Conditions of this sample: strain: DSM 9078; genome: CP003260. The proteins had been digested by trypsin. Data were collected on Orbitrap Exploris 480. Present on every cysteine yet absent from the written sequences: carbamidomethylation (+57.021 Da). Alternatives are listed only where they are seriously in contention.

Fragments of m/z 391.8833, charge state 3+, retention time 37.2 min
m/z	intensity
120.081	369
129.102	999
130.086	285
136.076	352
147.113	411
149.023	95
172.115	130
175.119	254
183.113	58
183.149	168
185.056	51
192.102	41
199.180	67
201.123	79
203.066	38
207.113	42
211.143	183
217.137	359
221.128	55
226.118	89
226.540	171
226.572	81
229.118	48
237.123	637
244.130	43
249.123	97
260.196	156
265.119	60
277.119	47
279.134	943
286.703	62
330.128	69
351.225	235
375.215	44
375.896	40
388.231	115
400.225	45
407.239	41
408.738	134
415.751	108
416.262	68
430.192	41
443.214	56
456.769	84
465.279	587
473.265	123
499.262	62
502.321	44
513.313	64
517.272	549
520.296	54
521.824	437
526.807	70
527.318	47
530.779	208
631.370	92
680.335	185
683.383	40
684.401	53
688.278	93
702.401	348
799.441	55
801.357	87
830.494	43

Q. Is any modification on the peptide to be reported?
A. No, none to report.

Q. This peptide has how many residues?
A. It has 10 residues.

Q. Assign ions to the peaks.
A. 129.102 y(1)-H2O, 130.086 y(1)-NH3, 147.113 y(1), 201.123 a(2), 229.118 b(2), 260.196 y(2), 407.239 y(7)-NH3++, 415.751 y(7)++, 473.265 y(8)++, 502.321 y(4), 530.779 y(9)++, 631.370 y(5), 702.401 y(6), 801.357 b(7), 830.494 y(7)

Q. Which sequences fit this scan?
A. LDDKAEEILK, secure, 99%

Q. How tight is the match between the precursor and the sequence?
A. Since the calculated m/z is 391.8836, the error works out to -0.7 ppm.

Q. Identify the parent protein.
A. Mg chelatase-related protein (Ferpe_0865, H9UBT6), residues 444 to 453.

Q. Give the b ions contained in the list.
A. b2 and b7.

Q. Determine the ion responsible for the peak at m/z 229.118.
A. The m/z 229.118 peak is b(2), meaning the first 2 residues (LD), charge 1+.